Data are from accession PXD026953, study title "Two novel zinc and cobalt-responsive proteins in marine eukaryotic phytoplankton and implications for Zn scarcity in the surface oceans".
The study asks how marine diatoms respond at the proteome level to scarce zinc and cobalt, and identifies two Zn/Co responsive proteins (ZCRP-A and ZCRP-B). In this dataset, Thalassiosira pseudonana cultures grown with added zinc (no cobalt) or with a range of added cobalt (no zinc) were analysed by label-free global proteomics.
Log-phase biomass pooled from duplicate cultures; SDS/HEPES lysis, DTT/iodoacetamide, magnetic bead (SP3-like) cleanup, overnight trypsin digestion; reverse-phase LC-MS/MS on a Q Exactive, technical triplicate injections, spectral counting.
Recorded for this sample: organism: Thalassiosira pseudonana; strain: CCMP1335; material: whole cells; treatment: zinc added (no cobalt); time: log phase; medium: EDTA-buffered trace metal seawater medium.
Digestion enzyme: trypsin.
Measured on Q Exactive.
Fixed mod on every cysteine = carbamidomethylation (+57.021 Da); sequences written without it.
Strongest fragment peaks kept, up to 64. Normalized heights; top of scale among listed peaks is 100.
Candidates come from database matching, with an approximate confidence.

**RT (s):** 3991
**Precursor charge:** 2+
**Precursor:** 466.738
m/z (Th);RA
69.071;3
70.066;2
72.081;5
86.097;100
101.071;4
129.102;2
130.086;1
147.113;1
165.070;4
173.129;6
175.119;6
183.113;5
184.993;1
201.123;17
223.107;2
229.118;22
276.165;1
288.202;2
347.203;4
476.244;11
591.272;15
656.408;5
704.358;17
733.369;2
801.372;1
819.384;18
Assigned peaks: [(175.119, "y1 +R"), (276.165, "y2 +T"), (347.203, "y3 +A"), (476.244, "y4 +E"), (591.272, "y5 +D"), (704.358, "y6 +L"), (819.384, "y7 +D"), (229.118, "b2 +ID"), (801.372, "y7-H2O"), (201.123, "a2"), (86.097, "imm L/I")]
Top candidate: IDLDEATR (0.99)
Mods: none | Formula: C38H65N11O16 | Calculated monoisotopic mass: 931.4611 Da | Explained intensity: 83% | Specificity: one end was not made by the enzyme | Residues the ladder does not order: none